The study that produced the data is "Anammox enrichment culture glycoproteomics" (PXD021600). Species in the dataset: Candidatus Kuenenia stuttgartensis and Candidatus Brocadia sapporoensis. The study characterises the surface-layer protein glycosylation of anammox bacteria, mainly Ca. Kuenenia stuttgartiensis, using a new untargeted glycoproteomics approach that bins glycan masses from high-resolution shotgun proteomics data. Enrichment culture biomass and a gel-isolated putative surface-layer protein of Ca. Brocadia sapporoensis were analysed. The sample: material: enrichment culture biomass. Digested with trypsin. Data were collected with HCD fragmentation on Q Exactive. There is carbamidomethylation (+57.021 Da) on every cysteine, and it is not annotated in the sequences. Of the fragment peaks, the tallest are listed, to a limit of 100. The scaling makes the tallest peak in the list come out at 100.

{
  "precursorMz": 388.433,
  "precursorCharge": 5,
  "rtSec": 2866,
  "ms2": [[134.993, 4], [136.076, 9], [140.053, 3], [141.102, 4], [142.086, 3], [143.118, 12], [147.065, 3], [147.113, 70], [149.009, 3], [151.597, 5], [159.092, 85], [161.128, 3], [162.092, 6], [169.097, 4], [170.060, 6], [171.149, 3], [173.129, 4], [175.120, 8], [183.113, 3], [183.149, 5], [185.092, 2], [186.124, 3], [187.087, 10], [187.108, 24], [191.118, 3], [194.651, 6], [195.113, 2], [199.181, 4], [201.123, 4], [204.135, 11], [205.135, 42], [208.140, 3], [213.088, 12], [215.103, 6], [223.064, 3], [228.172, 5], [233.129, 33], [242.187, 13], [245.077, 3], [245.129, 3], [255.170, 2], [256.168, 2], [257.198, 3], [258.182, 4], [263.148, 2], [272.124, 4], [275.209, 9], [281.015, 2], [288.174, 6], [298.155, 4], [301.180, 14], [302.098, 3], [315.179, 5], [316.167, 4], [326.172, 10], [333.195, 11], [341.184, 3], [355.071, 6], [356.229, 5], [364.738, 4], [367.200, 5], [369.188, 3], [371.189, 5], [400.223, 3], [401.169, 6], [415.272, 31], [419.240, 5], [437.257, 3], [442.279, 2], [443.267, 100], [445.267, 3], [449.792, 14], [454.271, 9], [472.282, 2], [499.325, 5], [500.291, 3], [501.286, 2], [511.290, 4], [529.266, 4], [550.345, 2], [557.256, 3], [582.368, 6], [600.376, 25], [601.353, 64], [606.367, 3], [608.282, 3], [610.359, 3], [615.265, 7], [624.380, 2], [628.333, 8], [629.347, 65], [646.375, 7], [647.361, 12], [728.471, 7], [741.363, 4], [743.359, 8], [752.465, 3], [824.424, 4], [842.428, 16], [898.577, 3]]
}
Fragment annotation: 147.113 y1 | 275.209 y2 | 194.651 y3++ | 600.376 y5 | 728.471 y6 | 364.738 y6++ | 898.577 y8 | 449.792 y8++ | 499.325 y9++ | 228.172 b2 | 628.333 b6 | 842.428 b8 | 257.198 y2-H2O | 258.182 y2-NH3 | 582.368 y5-H2O | 356.229 y6-NH3++ | 824.424 b8-H2O
Putative peptide: VKVGDEVDVVGIKPDIKK (confident, 99%)
PTMs: none; Formula: C87H152N22O27; Calculated mass: 1937.1197 Da; Intensity explained: 19%